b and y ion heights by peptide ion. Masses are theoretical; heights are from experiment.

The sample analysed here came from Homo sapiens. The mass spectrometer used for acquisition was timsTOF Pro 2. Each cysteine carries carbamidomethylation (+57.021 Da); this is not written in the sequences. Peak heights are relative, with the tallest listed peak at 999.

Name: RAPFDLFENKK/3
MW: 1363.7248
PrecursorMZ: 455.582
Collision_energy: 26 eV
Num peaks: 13
333.184 579 y5^2
389.251 274 y3
389.727 334 y6^2
472.267 668 b4
518.293 330 y4
587.294 999 b5
609.817 544 b10^2
665.362 556 y5
700.378 330 b6
778.446 353 y6
847.446 210 b7
893.473 263 y7
1208.631 150 y10

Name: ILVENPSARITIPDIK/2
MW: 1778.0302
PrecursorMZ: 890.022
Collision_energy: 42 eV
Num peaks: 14
260.197 668 y2
326.244 519 b3
472.277 999 y4
569.329 331 b5
585.361 584 y5
799.492 707 y7
955.594 422 y8
1093.636 480 b10
1113.663 474 y10
1194.684 350 b11
1210.715 363 y11
1307.768 415 b12
1324.758 584 y12
1519.848 272 b14

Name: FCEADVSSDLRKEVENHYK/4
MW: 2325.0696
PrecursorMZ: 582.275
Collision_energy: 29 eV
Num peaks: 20
308.106 562 b2
310.176 604 y2
437.149 515 b3
447.235 634 y3
508.186 437 b4
623.213 347 b5
658.359 54 y10^2
690.321 455 y5
715.873 819 y11^2
722.281 311 b6
759.389 670 y12^2
769.351 407 b13^2
802.905 814 y13^2
852.439 526 y14^2
883.407 526 b15^2
909.953 628 y15^2
940.428 682 b16^2
945.471 999 y16^2
1008.958 748 b17^2
1011.372 550 b9

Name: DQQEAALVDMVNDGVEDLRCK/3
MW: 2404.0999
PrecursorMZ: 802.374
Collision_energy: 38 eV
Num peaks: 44
244.093 310 b2
288.668 31 y4^2
307.143 97 y2
346.181 14 y5^2
372.151 381 b3
410.703 32 y6^2
460.237 24 y7^2
463.245 95 y3
488.748 109 y8^2
501.194 350 b4
546.261 79 y9^2
572.231 245 b5
576.329 187 y4
603.283 153 y10^2
643.268 285 b6
652.817 105 y11^2
691.356 114 y5
718.337 204 y12^2
756.352 204 b7
775.851 462 y13^2
820.398 98 y6
825.385 604 y14^2
855.421 81 b8
881.927 716 y15^2
917.445 830 y16^2
919.467 102 y7
952.964 999 y17^2
970.448 59 b9
976.488 220 y8
1017.485 895 y18^2
1081.514 739 y19^2
1091.515 69 y9
1101.488 35 b10
1130.004 28 b20^2
1145.544 19 y20^2
1200.557 20 b11
1205.558 168 y10
1304.626 75 y11
1314.599 29 b12
1429.626 23 b13
1435.667 34 y12
1486.648 3 b14
1550.694 94 y13
1649.762 3 y14

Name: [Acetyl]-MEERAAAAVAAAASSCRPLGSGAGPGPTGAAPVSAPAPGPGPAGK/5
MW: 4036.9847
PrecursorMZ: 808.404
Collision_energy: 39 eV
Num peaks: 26
263.653 828 y6^2
340.690 890 y8^2
376.208 417 y9^2
424.735 897 y10^2
486.234 547 b9^2
521.753 800 b10^2
557.271 622 b11^2
592.790 684 b12^2
628.309 800 b13^2
659.282 356 b5
680.373 506 y8
800.428 999 y19^2
848.462 294 y10
872.393 595 b8
873.406 431 b17^2
919.500 513 y11
971.461 609 b9
978.475 322 b19^2
1006.532 198 y12
1006.986 534 b20^2
1042.499 452 b10
1113.536 410 b11
1143.042 732 b24^2
1202.653 342 y14
1255.610 315 b13
1383.158 664 b30^2

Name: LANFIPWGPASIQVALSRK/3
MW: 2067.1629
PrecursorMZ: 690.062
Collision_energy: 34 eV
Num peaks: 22
299.171 211 b3
390.246 130 y3
446.240 223 b4
559.324 264 b5
574.367 306 y5
585.354 159 y11^2
613.864 215 y12^2
673.436 146 y6
706.904 211 y13^2
755.430 999 y14^2
801.494 98 y7
811.972 212 y15^2
842.456 232 b7
885.507 91 y16^2
899.477 113 b8
914.578 121 y8
942.528 155 y17^2
978.047 113 y18^2
1001.610 38 y9
1072.647 96 y10
1169.700 39 y11
1226.722 75 y12

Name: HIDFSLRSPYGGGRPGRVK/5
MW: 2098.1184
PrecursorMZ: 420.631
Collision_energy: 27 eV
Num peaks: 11
251.150 687 b2
366.177 789 b3
435.235 846 b7^2
442.265 649 y9^2
459.304 535 y4
478.751 643 b8^2
513.246 509 b4
523.796 999 y10^2
556.357 395 y5
712.458 312 y6
869.463 395 b7